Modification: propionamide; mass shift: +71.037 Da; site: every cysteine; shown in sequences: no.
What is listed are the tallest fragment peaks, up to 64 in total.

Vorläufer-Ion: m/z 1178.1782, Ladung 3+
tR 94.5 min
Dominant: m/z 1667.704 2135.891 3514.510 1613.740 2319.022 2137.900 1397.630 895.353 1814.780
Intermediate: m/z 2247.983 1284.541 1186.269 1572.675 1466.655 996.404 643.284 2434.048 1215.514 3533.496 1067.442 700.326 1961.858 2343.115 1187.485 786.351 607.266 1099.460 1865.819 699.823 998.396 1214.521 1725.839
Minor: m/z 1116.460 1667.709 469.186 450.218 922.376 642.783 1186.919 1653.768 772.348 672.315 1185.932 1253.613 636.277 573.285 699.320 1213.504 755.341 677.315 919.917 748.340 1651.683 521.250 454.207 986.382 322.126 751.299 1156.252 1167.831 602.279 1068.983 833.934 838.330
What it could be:
1. [-17.0265]-QTFTGHESDINAICFFPNGNAFATGSDDATCR (0.99)
Modified residues: cyclisation to pyroglutamate on the N-terminus | Theoretical neutral mass: 3531.5096 Da | Error: +0.9 ppm | Explained intensity: 48% | Bonds covered: 18 of 31 | Observed mass: 3531.513 Da
Assigned peaks: 450.218 y3+, 454.207 int PNGNA, 521.250 y4+, 607.266 b11++, 636.277 y5+, 642.783 b12++, 643.284 y12++, 699.320 b13++, 751.299 y6+, 786.351 b14++, 838.330 y7+, 895.353 y8+, 986.382 b9+, 996.404 y9+, 1067.442 y10+, 1099.460 b10+, 1116.460 y20-NH3++, 1213.504 b11+, 1214.521 y11+, 1284.541 b12+, 1397.630 b13+, 1667.709 y16+, 1814.780 y17+, 1865.819 b16+, 1961.858 y18+, 2135.891 y19+, 2247.983 b20+, 2319.022 b21+, 2434.048 y22+

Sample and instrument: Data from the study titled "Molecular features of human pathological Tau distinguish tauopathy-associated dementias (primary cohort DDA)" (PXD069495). Origin (species): Homo sapiens. The sample: material: cerebral cortex; clinical group: Alzheimer disease; extract: sarkosyl-insoluble fraction. Proteins were cut into peptides with trypsin. Measurements were performed with timsTOF Pro as the instrument.